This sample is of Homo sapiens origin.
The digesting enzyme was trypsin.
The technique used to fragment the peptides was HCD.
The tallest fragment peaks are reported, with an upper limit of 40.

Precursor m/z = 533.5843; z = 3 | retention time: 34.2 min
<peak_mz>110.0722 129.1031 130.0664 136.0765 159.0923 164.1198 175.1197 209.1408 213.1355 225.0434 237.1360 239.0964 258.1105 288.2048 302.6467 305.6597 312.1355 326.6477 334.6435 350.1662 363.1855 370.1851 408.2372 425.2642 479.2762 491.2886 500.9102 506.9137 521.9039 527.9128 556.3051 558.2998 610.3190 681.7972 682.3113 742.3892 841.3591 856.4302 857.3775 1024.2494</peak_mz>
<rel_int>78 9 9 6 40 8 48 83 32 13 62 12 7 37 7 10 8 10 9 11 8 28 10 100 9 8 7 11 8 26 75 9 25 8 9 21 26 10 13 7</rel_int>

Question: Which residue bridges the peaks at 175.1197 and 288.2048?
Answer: Observed 113.0851, residue mass 113.0841, matched to leucine or isoleucine (L/I).

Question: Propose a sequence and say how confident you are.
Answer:
- HVM[Oxidation]SNTGNWMHIR, firm, 99%

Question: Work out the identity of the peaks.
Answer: 110.07 (imm H), 159.09 (imm W), 175.12 (y1), 209.14 (a2), 213.14 (y3^2), 237.14 (b2), 288.20 (y2), 334.64 (b6-H2O^2), 363.19 (y5-NH3^2), 408.24 (y3-NH3), 425.26 (y3), 527.91 (p-NH3^3), 556.31 (y4), 742.39 (y5), 856.43 (y6)

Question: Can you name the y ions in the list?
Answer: y1, y2, y3, y4, y5 and y6.